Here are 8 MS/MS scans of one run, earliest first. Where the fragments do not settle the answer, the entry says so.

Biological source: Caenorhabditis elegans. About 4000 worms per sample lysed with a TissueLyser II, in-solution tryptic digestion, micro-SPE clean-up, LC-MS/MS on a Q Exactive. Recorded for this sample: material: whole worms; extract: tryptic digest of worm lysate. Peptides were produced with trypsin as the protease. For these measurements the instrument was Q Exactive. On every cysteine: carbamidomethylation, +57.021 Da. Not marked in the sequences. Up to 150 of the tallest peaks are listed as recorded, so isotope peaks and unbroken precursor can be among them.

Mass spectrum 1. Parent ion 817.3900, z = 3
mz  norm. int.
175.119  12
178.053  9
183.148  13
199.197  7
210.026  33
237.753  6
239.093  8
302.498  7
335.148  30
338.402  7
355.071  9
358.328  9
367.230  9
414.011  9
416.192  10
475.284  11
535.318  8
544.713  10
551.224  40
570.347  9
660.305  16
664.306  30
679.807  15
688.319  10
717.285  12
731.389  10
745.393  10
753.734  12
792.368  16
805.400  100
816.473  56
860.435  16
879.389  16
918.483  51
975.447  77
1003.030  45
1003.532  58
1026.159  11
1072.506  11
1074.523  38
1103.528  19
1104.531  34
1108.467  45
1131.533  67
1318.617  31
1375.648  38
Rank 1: AVRDGFVDDVGPIDNSQISECR selected as M+1
Chance of being right: 0.99
Other candidates: none found
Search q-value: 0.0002; From protein: Ubiquitin carboxyl-terminal hydrolase (usp-4, V6CJY2); Protein's organism: Caenorhabditis elegans
Peak identities:
975.447	b9
1131.533	b11
1108.467	y9
551.224	y4
1375.648	y12
1074.523	b10
1318.617	y11
664.306	y5
335.148	y2
860.435	b8
792.368	y6
879.389	y7
679.807	y12-NH3++
175.119	y1
745.393	b7
688.319	y12++

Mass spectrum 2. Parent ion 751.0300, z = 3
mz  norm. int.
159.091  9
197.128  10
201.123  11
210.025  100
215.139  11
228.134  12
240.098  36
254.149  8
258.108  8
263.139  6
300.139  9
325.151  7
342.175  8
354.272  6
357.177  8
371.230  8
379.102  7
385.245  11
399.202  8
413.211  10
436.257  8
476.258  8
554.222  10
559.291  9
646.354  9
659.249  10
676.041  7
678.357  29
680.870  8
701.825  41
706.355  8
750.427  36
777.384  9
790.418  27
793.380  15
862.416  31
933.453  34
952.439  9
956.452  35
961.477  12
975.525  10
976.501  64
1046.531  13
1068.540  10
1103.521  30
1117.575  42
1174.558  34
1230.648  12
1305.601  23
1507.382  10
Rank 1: EQANEVDSFIALADEDDIKK selected as M+1
Chance of being right: 0.90
Other candidates: none found
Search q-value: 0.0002; From protein: Amidase domain-containing protein (CELE_Y53F4B.18, Q9NAB7); Protein's organism: Caenorhabditis elegans
Peak identities:
1117.575	y10
240.098	b2-H2O
933.453	y8
862.416	y7
1046.531	y9
961.477	y17++
1230.648	y11
554.222	b5-H2O
559.291	y10++
258.108	b2

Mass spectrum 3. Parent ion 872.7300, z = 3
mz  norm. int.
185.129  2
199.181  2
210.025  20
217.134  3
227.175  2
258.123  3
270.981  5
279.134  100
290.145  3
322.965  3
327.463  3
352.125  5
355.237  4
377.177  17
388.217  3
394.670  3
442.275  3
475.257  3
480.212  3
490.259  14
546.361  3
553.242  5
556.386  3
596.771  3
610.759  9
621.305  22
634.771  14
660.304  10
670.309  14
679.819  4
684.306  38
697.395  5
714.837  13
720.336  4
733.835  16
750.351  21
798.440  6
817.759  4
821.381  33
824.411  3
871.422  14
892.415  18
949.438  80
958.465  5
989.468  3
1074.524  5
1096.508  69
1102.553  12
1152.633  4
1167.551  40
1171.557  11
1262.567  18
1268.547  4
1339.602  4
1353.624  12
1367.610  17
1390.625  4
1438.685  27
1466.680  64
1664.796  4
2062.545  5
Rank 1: LIRDQATCGSCWAFGAAEMISDR selected as M+1
Chance of being right: 0.99
Other candidates: none found
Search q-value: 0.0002; From protein: Gut-specific cysteine proteinase (cpr-1, P25807); Protein's organism: Caenorhabditis elegans
Peak identities:
949.438	y9
1096.508	y10
1167.551	y11
821.381	y7
621.305	y5
750.351	y6
1262.567	b11
892.415	y8
377.177	y3
490.259	y4
1353.624	y12
1102.553	b10
798.440	b7
697.395	b6
958.465	b8
290.145	y2
258.123	internal WA
227.175	b2
199.181	a2

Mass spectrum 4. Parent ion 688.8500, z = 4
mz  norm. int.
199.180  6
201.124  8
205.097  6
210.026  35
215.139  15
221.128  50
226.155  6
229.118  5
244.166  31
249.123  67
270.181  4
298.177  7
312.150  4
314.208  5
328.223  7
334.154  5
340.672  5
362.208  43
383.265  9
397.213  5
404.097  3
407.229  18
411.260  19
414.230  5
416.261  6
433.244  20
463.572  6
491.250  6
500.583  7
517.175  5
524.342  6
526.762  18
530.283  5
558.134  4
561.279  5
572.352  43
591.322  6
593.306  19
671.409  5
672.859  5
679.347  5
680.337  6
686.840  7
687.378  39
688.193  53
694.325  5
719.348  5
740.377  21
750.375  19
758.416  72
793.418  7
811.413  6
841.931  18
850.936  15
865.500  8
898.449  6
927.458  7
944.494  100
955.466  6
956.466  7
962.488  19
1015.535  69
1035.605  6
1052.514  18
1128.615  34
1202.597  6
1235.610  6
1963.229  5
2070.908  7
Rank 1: LGKEHDLFFFHQLSPGSAFWYPK selected as M+1
Chance of being right: 0.99
Other candidates: none found
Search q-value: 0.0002; From protein: Threonine--tRNA ligase, cytoplasmic (tars-1, P52709); Protein's organism: Caenorhabditis elegans
Peak identities:
244.166	y2
740.377	y5
593.306	y4
750.375	b12++
526.762	y9++
407.229	y3
1052.514	y9
841.931	b14-NH3++
500.583	b12+++
927.458	b16++
956.466	y8 M+1
793.418	b7
298.177	internal LSP
680.337	b6
1235.610	y11-NH3
226.155	y2-H2O
955.466	y8
898.449	y7
811.413	y6
340.672	b6++
397.213	b7++
561.279	y10-H2O++

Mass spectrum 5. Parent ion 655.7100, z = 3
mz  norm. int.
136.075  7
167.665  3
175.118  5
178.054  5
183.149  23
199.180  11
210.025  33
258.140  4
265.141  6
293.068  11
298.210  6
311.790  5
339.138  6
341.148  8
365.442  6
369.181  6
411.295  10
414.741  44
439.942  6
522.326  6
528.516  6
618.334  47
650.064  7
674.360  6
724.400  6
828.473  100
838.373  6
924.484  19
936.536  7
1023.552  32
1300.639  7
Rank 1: TAIEKYFAVIPISGWLR selected as M+1
Chance of being right: 0.90
Other candidates: none found
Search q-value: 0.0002; From protein: Delta(12) fatty acid desaturase fat-2 (fat-2, G5EGA5); Protein's organism: Caenorhabditis elegans
Peak identities:
828.473	y7
618.334	y5
414.741	y7++
1023.552	b9
924.484	b8
136.075	immonium Y
175.118	y1

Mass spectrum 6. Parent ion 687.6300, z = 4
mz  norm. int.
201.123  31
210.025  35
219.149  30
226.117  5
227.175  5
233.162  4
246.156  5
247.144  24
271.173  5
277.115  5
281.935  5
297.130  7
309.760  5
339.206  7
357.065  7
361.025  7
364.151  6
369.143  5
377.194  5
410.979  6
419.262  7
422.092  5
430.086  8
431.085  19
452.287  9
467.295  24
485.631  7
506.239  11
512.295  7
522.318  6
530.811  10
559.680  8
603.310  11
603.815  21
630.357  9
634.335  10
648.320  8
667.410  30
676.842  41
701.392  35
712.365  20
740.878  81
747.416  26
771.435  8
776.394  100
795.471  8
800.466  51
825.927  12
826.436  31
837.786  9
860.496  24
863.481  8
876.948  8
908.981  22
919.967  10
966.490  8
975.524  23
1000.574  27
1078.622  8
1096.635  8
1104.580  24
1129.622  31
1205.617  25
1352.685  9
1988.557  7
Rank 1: TVKPGALIGASTVAGAFTEDIIKEMAR selected as M+1
Chance of being right: 0.99
Other candidates: none found
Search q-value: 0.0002; From protein: Malic enzyme (men-1, Q9U296); Protein's organism: Caenorhabditis elegans
Peak identities:
776.394	y14++
740.878	y13++
676.842	y11++
201.123	b2
826.436	y15++ M+1
667.410	b7
747.416	y6
1205.617	y10
860.496	y7
1104.580	y9
975.524	y8
603.815	y10++ M+1
712.365	y12++
825.927	y15++
603.310	y10++
506.239	y4
919.967	y17++
634.335	y5
1352.685	y11
452.287	internal PGALI
771.435	b17++
1078.622	b12-H2O
1096.635	b12
419.262	b9++
377.194	y3
227.175	internal LI
226.117	internal PGA
246.156	y2

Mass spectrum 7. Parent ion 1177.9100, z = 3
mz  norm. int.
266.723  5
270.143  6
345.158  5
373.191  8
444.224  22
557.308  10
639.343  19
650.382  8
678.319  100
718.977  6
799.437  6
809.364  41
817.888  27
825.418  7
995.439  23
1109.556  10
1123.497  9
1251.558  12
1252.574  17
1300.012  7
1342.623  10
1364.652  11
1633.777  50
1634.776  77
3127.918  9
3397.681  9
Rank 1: VICAILENNQTEEGINVPTAIQQWMPENYR selected as M+1
Chance of being right: 0.65
Other candidates: VICAILENN(deam)QTEEGINVPTAIQQWMPENYR - 0.10; VICAILENNQTEEGIN(deam)VPTAIQQWMPENYR - 0.05; VICAILEN(deam)NQTEEGINVPTAIQQWMPENYR - 0.05; something unlisted - 0.15
The extra dalton could be deamidation or an isotope peak.
From protein: Probable serine--tRNA ligase, cytoplasmic (sars-1, Q18678); Protein's organism: Caenorhabditis elegans
Peak identities (best match):
678.319	y5
1634.776	y13 M+1
1633.777	y13
809.364	y6
995.439	y7
444.224	b4
639.343	internal PTAIQQ
1251.558	y9
1364.652	y10
557.308	b5
1123.497	y8
373.191	b3
799.437	b7
270.143	internal PTA
345.158	internal ICA

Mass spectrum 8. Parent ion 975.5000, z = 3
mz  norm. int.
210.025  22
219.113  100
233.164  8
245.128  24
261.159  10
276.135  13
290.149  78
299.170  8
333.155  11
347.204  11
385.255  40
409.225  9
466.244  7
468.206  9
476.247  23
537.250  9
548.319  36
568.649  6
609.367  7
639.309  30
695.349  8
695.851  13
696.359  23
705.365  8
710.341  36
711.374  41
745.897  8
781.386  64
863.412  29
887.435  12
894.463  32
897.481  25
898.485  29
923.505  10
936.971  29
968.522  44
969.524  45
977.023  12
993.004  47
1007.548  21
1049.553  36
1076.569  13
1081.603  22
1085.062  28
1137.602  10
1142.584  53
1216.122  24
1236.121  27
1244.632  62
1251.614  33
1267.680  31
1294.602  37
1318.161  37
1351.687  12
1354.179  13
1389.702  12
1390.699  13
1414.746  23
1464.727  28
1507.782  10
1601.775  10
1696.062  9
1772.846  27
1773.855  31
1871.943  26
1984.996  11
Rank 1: FAAFGFN(deam)AIIVNGHNVDELLAAYETAR
Chance of being right: 0.99
Other candidates: none found
Precursor error: +9.5 ppm; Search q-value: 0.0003; From protein: transketolase (tkt-1, O17759); Protein's organism: Caenorhabditis elegans
Peak identities:
219.113	b2
290.149	b3
781.386	y7
1244.632	y23++
1142.584	y21++
993.004	y18++
1318.161	y24++
1049.553	y19++
710.341	y6
1251.614	y11
894.463	y8
1773.855	y16 M+1
639.309	y5
1085.062	y20++
1464.727	y13
1236.121	y23-NH3++
1772.846	y16
1871.943	y17
1216.122	y22++
476.247	y4
1007.548	y9
1076.569	y20-NH3++
276.135	internal AFG
1984.996	y18
347.204	y3
1601.775	y14